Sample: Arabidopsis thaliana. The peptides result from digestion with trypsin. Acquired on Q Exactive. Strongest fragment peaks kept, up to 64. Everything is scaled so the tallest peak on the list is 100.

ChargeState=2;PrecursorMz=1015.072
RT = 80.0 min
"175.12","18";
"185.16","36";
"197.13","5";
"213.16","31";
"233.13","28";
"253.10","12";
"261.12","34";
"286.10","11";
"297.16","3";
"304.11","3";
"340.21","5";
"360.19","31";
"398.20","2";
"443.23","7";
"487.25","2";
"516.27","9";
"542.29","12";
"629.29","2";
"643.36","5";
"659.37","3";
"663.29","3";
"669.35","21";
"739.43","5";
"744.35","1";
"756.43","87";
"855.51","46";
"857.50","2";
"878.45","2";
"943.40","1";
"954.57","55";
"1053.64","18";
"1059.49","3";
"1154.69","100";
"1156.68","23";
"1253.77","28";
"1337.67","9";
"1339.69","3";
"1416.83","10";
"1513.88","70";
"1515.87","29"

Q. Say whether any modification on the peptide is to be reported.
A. Modifications to report: none.

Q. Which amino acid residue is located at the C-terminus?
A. Arginine, written R.

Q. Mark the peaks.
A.
175.12  y1 +R
659.37  y6
756.43  y7 +P
855.51  y8 +V
954.57  y9 +V
1053.64  y10 +V
1154.69  y11 +T
1253.77  y12 +V
1416.83  y13 +Y
1513.88  y14 +P
213.16  b2 +VI
516.27  b5 +TSD
185.16  a2
197.13  int(VP)
233.13  int(PY-28)
261.12  int(PY)
286.10  int(TSD-18)
297.16  int(PQA)
304.11  int(TSD)
360.19  int(PYV)

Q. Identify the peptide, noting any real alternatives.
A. VITSDPYVTVVVPQATLAR
Probability correct: 99%
Alternative assignments: nothing close

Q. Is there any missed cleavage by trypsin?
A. No missed sites.

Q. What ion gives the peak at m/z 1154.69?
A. That peak, m/z 1154.69, is y11: the last 11 residues (TVVVPQATLAR), charge 1+.

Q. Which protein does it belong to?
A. Phospholipase D delta (PLDDELTA, Q9C5Y0), residues 74 to 92 (not unique: other genes encoding it, 1).